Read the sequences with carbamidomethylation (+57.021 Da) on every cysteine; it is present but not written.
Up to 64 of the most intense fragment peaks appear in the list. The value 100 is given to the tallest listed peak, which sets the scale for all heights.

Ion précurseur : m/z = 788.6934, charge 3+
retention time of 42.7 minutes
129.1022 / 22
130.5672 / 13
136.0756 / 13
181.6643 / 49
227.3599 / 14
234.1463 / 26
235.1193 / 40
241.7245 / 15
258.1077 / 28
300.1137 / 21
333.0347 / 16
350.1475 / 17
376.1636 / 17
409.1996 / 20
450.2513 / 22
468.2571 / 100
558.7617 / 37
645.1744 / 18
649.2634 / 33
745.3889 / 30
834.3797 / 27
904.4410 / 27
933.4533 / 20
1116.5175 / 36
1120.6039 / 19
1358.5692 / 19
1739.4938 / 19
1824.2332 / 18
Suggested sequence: EQIYHYVGNGSPDSPHDPHSK
How sure: 0.90
PTMs: none
Chemical formula: C103H146N30O35
Calculated mass: 2363.0567 Da
Precursor error: +0.7 ppm
Intensity explained: 64%
From protein: Aconitate hydratase A (acn, O53166)
Protein positions: 389-409
Taxon: Mycobacterium tuberculosis
Precursor neutral mass: 2363.058 Da
Residues the ladder does not order: E1-Q2, I3-Y6, G8-S11, P12-D13, P15-D17, P18-H19, S20-K21
What each peak is: {"y1-18": 129.10, "Imm-Y": 136.08, "y2": 234.15, "int(PH)": 235.12, "b2": 258.11, "int(PHD)": 350.15, "y7^2": 409.20, "y4-18": 450.25, "y4": 468.26, "y10^2": 558.76, "int(PDSPHD)": 649.26, "b6": 834.38, "y8": 904.44, "b7": 933.45, "y10": 1116.52}

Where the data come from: The biological material was derived from Mycobacterium tuberculosis H37Rv. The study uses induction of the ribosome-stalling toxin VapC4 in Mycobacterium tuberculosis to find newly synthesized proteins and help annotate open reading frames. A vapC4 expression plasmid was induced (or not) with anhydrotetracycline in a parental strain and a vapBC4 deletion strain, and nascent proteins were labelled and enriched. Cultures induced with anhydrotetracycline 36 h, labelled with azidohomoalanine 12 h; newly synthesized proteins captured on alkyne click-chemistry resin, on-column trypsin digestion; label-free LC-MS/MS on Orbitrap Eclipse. Digestion of the proteins employed trypsin. The peptides were measured on Orbitrap Eclipse.